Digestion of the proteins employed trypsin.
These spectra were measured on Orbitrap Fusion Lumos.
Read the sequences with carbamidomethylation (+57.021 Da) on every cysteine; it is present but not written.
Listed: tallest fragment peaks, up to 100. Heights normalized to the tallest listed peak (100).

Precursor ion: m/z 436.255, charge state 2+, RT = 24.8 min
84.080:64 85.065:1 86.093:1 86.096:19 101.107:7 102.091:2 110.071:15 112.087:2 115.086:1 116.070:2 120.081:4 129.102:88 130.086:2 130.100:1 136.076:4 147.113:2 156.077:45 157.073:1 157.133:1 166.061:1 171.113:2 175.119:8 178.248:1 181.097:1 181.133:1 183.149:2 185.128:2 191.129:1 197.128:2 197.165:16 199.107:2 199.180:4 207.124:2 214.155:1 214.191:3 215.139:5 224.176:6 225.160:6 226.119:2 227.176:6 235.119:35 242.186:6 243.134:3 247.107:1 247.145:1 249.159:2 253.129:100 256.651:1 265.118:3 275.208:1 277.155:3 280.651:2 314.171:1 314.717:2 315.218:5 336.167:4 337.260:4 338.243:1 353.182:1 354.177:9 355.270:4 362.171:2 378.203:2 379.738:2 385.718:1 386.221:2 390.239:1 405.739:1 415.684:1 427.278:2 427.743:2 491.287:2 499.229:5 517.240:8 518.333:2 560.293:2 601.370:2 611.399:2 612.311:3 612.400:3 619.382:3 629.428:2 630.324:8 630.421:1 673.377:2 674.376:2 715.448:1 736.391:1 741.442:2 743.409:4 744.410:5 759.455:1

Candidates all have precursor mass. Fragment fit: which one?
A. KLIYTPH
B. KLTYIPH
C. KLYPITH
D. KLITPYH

A (KLIYTPH). Matching b and y ions: 10 for A, 6 for B, 4 for C and 6 for D.

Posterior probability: 99%
Ion assignments: 84.080 -> imm K-NH3; 86.096 -> imm L/I; 101.107 -> a1+; 110.071 -> imm H; 136.076 -> imm Y; 156.077 -> y1+; 171.113 -> int. TP-CO; 181.097 -> int. TP-H2O; 199.107 -> int. TP; 199.180 -> int. LI-CO; 214.191 -> a2+; 224.176 -> b2-H2O+; 225.160 -> b2-NH3+; 227.176 -> int. LI; 235.119 -> y2-H2O+; 242.186 -> b2+; 247.107 -> int. YT-H2O; 249.159 -> int. IY-CO; 253.129 -> y2+; 265.118 -> int. YT; 277.155 -> int. IY; 336.167 -> y3-H2O+; 337.260 -> b3-H2O+; 338.243 -> b3-NH3+; 354.177 -> y3+; 355.270 -> b3+; 362.171 -> int. YTP; 378.203 -> int. IYT; 390.239 -> int. LIY; 427.743 -> p-NH3++; 491.287 -> int. LIYT; 499.229 -> y4-H2O+; 517.240 -> y4+; 518.333 -> b4+; 601.370 -> b5-H2O+; 612.311 -> y5-H2O+; 619.382 -> b5+; 630.324 -> y5+; 743.409 -> y6+